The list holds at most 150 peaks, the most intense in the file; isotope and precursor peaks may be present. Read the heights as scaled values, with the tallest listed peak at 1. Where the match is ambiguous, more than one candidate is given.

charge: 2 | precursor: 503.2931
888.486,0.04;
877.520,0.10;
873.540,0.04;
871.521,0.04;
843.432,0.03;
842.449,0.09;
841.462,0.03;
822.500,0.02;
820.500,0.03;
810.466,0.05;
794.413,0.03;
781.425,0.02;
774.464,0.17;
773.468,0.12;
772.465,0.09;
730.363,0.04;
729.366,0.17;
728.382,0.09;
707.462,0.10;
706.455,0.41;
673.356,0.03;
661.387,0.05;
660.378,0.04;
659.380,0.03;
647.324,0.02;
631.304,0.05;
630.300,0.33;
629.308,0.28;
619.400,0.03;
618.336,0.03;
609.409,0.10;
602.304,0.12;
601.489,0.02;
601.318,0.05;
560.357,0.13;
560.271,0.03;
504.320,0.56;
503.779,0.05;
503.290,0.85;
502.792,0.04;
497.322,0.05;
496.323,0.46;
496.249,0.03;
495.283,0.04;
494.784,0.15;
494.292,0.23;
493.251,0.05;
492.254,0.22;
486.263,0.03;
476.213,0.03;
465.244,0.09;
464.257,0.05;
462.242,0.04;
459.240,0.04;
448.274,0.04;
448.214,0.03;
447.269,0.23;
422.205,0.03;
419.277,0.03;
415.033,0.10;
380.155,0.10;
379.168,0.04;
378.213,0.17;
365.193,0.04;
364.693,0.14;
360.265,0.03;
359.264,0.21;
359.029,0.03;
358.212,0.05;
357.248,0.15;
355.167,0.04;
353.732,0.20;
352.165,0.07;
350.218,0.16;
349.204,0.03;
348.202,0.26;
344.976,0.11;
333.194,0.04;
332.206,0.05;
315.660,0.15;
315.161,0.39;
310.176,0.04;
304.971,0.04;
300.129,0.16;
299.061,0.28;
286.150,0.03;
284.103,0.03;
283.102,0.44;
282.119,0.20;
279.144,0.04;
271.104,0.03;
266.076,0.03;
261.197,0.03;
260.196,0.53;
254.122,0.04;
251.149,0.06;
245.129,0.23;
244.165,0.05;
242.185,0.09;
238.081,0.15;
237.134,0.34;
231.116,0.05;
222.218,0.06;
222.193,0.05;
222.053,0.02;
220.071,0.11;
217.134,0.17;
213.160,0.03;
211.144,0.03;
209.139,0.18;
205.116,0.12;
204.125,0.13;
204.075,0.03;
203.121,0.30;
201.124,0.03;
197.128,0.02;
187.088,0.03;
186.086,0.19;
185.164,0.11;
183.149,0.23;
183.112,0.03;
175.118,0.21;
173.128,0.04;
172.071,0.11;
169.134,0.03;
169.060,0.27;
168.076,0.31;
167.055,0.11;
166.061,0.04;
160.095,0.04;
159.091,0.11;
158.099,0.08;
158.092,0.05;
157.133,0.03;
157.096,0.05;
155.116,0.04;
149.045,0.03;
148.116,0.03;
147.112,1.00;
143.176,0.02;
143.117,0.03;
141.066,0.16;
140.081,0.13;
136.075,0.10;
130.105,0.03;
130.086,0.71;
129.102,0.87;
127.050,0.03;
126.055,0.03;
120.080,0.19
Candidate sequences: {"QGNPIHVLK": "firm"}
Modifications: none
Molecular formula: C45H76N14O12
Monoisotopic mass: 1004.5767 Da
Precursor mass error: -5.0 ppm
Matched intensity: 65%
Cleavages seen: 8 of 8
Protein match: Angio-associated migratory cell protein (Aamp, J3QN89)
Position in protein: 248-256
Taxon: Mus musculus
Neutral mass: 1004.572 Da
Matched peaks:
mz,ion
129.102,y1-H2O+
130.086,y1-NH3+
130.105,y1-H2O+ isotope
147.112,y1+
148.116,y1+ isotope
158.092,a2+
168.076,b2-H2O+
169.060,b2-NH3+
172.071,int(GN)
183.149,int(PI-CO)
185.164,int(VL-CO)
186.086,b2+
187.088,b2+ isotope
209.139,int(HV-CO)
211.144,int(PI)
213.160,int(VL)
237.134,int(HV)
242.185,y2-H2O+
251.149,int(IH)
260.196,y2+
261.197,y2+ isotope
282.119,b3-H2O+
283.102,b3-NH3+
284.103,b3-NH3+ isotope
300.129,b3+
315.161,b6-H2O++
315.660,b6-H2O++ isotope
348.202,int(PIH)
349.204,int(PIH) isotope
350.218,int(IHV)
353.732,y6++
359.264,y3+
360.265,y3+ isotope
364.693,b7-H2O++
365.193,b7-H2O++ isotope
379.168,b4-H2O+
380.155,b4-NH3+
447.269,int(PIHV)
448.274,int(PIHV) isotope
462.242,int(NPIH)
492.254,b5-H2O+
494.292,p-H2O++
494.784,p-NH3++
495.283,p-NH3++ isotope
496.323,y4+
497.322,y4+ isotope
503.290,p++
560.357,int(PIHVL)
609.409,y5+
629.308,b6-H2O+
630.300,b6-NH3+
631.304,b6-NH3+ isotope
647.324,b6+
706.455,y6+
707.462,y6+ isotope
728.382,b7-H2O+
729.366,b7-NH3+
730.363,b7-NH3+ isotope
820.500,y7+
841.462,b8-H2O+
842.449,b8-NH3+
877.520,y8+

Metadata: Species sampled: Mus musculus. Conditions of this sample: material: male germ cells; fraction: fraction 4. Protein cleavage by trypsin. Measured on Q Exactive HF (HCD).